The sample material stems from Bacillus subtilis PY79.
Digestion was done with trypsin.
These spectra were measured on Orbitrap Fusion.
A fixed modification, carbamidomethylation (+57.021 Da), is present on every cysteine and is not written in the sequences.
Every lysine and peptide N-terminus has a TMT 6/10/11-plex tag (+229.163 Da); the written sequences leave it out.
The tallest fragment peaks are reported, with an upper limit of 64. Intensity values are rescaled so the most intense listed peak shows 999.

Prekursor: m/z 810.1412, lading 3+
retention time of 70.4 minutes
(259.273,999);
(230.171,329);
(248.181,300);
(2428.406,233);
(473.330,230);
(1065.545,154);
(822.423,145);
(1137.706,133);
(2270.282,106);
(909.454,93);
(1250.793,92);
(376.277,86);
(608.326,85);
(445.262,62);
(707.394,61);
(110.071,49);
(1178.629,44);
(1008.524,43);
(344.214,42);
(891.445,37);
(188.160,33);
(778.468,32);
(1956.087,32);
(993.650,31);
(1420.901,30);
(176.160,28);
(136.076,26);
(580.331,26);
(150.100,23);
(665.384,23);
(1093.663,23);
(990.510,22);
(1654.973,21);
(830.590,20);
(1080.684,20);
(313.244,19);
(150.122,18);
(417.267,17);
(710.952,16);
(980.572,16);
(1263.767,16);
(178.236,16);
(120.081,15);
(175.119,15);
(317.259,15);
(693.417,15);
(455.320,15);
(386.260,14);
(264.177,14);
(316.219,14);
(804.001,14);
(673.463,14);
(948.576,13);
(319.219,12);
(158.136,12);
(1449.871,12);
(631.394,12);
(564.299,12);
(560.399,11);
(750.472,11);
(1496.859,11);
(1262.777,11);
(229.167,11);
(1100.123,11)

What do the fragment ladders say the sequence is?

The precursor sits at m/z 810.1412 with charge 3+, so the neutral mass is 2427.402 Da.

Reading the y ions from the C-terminus, with water plus a proton (19.018) as the start:
y1 376.277: +357.259 = K(+229.16)
y2 473.330: +97.053 = P
y3 830.590: +357.260 = K(+229.16)
y4 993.650: +163.060 = Y
y5 1080.684: +87.034 = S
y6 1137.706: +57.022 = G
y7 1250.793: +113.087 = L/I
y9 1420.901: +170.108 = tentatively A + V, or G + L/I, order unknown
From: last y ion; to: whole peptide (MH+); difference: 1007.51 = a gap (residues unknown)

b series, N-terminal residue first, counted from a proton (1.007):
b1 344.214: +343.207 = N with the terminal +229.16
b2 445.262: +101.048 = T
b3 608.326: +163.064 = Y
b4 707.394: +99.068 = V
b5 822.423: +115.029 = a gap consistent with D
b6 909.454: +87.031 = S
b7 1008.524: +99.070 = V
b8 1065.545: +57.021 = G
b9 1178.629: +113.084 = L/I
b ion 1956.087: +777.458 = a gap (residues unknown)
MH+ - H2O - last b ion: 454.31 = tentatively K(+229.16) + P, order unknown

These steps get as far as NTYV{115.029}SVGLLGSYKPK, leaving the gaps open. Mass does not tell L from I, so L stands for either.

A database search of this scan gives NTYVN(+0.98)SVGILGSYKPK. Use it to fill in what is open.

N(+0.98) accounts for the 115.029 gap (calc. 115.027).
Total: 2427.398 Da calculated, 2427.402 Da from the precursor.

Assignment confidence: 99%
Peak identities: 376.277 y1, 473.330 y2, 830.590 y3, 993.650 y4, 1080.684 y5, 1137.706 y6, 1250.793 y7, 1420.901 y9, 710.952 y9++, 804.001 y11++, 344.214 b1, 445.262 b2, 608.326 b3, 707.394 b4, 822.423 b5, 909.454 b6, 1008.524 b7, 1065.545 b8, 1178.629 b9, 1956.087 b14, 455.320 y2-H2O, 891.445 b6-H2O, 990.510 b7-H2O, 316.219 a1, 417.267 a2, 580.331 a3, 2428.406 p, 665.384 int. GSYK, 136.076 immonium Y, 230.171 cleaved tag